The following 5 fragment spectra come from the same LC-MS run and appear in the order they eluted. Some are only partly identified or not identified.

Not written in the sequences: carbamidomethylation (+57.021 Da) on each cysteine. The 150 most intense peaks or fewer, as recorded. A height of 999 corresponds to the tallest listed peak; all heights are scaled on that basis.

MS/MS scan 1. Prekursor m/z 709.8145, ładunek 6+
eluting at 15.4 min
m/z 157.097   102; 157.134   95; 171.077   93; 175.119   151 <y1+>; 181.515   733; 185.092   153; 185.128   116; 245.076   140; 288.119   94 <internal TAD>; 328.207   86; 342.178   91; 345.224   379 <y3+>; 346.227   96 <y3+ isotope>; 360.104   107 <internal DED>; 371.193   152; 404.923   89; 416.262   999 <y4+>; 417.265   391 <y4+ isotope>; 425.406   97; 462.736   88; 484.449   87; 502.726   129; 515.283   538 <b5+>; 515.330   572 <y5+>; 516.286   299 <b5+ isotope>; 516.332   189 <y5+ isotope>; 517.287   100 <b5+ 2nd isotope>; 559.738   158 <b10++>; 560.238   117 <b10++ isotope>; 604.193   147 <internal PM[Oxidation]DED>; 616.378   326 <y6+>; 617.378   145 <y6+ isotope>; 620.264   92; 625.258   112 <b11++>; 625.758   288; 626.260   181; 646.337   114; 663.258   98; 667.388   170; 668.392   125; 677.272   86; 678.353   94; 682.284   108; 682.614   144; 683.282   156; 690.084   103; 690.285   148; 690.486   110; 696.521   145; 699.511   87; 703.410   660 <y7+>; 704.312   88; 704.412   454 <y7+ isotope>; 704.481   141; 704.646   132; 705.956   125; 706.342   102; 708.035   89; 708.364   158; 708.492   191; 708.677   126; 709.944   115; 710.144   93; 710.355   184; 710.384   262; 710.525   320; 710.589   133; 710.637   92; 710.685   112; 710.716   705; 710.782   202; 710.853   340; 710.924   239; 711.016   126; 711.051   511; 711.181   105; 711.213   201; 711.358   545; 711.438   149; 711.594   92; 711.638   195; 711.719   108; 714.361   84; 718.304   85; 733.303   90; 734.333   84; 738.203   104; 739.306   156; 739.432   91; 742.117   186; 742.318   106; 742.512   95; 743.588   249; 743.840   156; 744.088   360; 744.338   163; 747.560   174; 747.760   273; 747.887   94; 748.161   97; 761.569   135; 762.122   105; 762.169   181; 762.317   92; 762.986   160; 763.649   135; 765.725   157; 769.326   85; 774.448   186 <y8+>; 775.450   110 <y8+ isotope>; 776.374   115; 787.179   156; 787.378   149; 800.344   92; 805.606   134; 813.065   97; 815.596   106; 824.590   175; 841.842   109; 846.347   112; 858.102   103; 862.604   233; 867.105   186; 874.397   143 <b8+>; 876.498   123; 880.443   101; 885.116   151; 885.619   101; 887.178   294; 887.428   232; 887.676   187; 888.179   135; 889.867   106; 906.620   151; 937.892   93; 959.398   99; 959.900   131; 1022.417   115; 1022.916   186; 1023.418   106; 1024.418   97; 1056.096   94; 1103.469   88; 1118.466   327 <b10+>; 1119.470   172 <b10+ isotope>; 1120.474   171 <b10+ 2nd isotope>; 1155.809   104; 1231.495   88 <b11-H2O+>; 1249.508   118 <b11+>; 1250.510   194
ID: KVTADPM[Oxidation]DEDMPSPPARHEPMDHDMSDNESTASTVAVAR
Confidence: 90%
Mass error: +0.7 ppm | Residues whose order the peaks leave open: K1-D5, P6-D8, E9-D10, P12-T31, V37-A38

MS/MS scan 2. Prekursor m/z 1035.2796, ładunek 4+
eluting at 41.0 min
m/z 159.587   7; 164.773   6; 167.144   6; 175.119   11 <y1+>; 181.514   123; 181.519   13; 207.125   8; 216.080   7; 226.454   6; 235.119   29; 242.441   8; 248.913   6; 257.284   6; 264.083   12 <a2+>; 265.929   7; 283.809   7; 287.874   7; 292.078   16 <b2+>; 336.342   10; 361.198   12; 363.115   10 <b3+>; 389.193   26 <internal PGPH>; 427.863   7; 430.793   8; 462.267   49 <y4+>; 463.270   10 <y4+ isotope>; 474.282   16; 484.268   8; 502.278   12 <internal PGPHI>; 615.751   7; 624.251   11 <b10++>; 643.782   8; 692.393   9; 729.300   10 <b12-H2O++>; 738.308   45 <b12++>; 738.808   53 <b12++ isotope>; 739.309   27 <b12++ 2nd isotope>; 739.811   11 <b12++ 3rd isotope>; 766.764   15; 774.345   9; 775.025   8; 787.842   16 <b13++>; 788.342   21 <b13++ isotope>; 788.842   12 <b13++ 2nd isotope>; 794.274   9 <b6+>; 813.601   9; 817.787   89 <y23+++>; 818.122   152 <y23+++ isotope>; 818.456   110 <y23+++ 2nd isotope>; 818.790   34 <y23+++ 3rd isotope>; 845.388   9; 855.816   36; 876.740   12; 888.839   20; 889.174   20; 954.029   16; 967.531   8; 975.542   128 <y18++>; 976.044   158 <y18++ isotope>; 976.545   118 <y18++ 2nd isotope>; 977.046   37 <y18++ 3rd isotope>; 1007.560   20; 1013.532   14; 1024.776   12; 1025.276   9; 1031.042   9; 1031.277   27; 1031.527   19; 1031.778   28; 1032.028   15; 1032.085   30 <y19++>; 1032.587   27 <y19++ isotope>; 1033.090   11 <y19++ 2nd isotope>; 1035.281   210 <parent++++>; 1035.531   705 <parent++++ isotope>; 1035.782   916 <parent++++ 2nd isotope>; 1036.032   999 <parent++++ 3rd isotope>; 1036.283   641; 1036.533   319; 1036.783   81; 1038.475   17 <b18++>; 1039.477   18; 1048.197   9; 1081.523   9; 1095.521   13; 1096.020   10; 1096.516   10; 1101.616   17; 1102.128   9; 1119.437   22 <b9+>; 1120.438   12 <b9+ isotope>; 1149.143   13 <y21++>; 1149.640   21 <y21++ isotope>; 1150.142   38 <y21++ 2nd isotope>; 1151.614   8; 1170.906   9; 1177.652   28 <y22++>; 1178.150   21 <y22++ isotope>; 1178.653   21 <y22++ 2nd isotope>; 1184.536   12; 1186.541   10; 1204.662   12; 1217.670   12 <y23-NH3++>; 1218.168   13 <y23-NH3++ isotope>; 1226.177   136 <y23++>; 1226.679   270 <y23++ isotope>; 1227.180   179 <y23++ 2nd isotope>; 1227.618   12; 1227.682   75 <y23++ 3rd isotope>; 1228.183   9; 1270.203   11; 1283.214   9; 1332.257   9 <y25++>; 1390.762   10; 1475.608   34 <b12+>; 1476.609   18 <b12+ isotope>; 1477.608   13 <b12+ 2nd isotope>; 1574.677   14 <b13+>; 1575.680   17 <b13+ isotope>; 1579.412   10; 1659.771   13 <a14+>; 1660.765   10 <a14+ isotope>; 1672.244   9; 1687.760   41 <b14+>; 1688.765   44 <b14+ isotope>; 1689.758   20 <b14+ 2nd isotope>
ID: CMACDRPLDQLDVLPGPHIPTQQLPIRVPAATDVSTR
Confidence: 90%
Mass error: -0.7 ppm | Residues whose order the peaks leave open: C1-M2, C4-R6, P7-D9, L11-D12, P17-H18, P20-D33, V34-T36

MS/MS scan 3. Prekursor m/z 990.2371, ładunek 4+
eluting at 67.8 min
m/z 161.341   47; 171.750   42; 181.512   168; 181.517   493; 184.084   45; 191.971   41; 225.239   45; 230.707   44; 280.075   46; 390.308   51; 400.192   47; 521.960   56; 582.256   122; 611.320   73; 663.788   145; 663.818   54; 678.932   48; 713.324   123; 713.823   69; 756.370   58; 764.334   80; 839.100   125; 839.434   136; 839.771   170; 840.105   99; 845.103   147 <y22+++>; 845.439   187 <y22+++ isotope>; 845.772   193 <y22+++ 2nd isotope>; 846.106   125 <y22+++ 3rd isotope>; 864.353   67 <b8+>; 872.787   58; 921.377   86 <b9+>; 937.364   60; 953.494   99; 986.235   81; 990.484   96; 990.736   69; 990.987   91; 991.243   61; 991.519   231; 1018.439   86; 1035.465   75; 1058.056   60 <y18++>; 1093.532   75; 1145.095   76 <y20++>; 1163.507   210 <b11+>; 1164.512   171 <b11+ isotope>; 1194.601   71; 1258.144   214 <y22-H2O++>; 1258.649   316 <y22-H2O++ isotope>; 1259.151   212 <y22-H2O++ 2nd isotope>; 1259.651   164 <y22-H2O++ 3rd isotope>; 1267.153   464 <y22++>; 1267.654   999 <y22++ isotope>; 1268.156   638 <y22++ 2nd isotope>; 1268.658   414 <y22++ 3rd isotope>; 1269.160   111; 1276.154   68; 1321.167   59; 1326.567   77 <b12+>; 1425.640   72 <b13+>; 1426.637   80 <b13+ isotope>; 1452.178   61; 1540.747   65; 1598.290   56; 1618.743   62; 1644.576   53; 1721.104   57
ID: ALGM[Oxidation]ESCVGIEYVPFSSPLPLENKVEQYMNDIIAK
Confidence: 60%

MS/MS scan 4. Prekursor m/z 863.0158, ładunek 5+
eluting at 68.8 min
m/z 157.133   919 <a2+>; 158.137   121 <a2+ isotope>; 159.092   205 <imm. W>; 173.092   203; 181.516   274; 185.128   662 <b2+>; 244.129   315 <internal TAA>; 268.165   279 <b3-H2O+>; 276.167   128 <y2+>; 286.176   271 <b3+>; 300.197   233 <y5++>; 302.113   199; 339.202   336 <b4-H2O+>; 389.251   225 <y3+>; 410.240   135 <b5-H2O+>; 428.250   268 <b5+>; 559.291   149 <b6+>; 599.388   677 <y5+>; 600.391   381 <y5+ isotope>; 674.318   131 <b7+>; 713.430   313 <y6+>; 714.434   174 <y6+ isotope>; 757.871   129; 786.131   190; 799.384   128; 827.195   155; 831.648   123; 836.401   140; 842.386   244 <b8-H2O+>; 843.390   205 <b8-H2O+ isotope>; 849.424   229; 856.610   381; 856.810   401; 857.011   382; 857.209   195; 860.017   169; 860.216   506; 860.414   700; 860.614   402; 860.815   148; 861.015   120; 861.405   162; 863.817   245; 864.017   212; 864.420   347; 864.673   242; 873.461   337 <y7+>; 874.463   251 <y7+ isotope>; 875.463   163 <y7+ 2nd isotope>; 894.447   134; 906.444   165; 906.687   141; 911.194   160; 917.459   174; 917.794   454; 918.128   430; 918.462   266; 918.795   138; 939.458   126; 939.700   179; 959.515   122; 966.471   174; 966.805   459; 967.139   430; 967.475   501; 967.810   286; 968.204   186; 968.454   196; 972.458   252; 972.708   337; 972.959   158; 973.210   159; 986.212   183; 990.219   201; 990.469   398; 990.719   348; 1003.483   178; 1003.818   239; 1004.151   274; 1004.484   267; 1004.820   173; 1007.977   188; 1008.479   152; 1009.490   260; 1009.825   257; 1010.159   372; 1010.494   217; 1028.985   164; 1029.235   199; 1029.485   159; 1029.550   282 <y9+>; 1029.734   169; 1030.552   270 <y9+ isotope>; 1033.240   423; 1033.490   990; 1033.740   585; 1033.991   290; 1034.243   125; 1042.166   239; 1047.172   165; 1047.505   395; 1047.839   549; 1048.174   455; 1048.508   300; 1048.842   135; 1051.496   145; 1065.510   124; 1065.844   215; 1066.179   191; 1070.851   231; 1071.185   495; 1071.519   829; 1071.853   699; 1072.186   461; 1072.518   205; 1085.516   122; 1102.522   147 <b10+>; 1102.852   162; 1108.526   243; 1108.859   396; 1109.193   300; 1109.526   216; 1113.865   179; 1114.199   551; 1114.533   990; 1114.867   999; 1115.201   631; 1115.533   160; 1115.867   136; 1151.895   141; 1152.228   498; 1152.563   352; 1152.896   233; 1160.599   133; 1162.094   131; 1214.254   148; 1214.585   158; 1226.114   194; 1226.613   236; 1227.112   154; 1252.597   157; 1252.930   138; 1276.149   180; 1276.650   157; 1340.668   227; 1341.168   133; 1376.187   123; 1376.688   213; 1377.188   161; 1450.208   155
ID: ALTAAMDWLEANQM[Oxidation]AEVEEFEHHLKELEGVCNPIITR
Confidence: 90%
Mass error: -0.5 ppm | Residues whose order the peaks leave open: A1-L2, W8-E10, A11-E28, G29-V30, P33-I34, T36-R37

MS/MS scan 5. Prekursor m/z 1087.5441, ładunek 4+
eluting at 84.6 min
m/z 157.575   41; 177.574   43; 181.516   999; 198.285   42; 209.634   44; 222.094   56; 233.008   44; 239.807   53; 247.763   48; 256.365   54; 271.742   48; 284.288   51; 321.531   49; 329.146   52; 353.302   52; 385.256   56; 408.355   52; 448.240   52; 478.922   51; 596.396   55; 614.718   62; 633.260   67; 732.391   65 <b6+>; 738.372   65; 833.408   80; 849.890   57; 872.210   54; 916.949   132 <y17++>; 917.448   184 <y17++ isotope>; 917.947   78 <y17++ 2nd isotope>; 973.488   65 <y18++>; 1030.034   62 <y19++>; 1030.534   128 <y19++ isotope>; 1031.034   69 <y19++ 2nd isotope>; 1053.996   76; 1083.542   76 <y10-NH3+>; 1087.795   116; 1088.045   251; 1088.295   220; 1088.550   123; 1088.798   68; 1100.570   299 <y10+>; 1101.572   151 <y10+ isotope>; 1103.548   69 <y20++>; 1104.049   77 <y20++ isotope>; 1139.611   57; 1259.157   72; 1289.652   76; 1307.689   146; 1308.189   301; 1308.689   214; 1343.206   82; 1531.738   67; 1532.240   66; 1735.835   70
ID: FKDEIVVNDILGNADELQQM[Oxidation]LLGAFRDADPDNTGLLSQR
Confidence: 60%

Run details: Material from Chlamydomonas reinhardtii was analysed. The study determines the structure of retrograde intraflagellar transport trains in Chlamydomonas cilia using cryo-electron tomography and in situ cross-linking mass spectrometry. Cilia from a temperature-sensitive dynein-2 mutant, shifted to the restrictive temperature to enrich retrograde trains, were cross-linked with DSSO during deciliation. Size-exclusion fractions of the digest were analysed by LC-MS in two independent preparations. Sample conditions: strain: CC-4422 (dhc1b-3, mt+); genotype: dhc1b-3 temperature-sensitive dynein-2 heavy chain mutant; material: cilia; treatment: 34 °C for 10 hours, in situ DSSO cross-linking; medium: Tris-acetate-phosphate (TAP); extract: DSSO cross-linked peptides, size exclusion chromatography fraction; fraction: SEC B2. Digestion enzyme: trypsin. Measured on Orbitrap Eclipse.